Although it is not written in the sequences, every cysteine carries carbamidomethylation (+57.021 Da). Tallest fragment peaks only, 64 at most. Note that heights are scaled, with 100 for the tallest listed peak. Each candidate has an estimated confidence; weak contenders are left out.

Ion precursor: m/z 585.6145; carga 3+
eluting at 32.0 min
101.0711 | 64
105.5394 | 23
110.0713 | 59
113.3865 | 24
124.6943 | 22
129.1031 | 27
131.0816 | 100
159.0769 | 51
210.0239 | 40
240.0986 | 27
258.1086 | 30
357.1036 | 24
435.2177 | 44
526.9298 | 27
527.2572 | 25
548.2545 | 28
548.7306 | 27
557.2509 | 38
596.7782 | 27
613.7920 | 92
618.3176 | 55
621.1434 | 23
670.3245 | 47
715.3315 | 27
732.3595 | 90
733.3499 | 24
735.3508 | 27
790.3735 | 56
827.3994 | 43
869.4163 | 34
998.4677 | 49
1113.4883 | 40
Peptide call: SAQEILDEHNGTTSPR - 99%
Calculated monoisotopic mass: 1753.8231 Da
Mass error: -0.8 ppm
Cleavages seen: 8 of 15
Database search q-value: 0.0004
Observed mass: 1753.822 Da
Peak annotations: imm(Q) at 101.0711 | imm(H) at 110.0713 | a2 at 131.0816 | b2 at 159.0769 | int. QE-18 at 240.0986 | int. QE at 258.1086 | y8^2 at 435.2177 | y10-18^2 at 548.2545 | y10-17^2 at 548.7306 | y10^2 at 557.2509 | y11^2 at 613.7920 | y6 at 618.3176 | y12^2 at 670.3245 | y7-17 at 715.3315 | y7 at 732.3595 | y14-17^2 at 790.3735 | y8 at 869.4163 | y9 at 998.4677 | y10 at 1113.4883

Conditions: Proteins were subjected to digestion with trypsin. The instrument in this experiment was Q Exactive; ions were fragmented by HCD.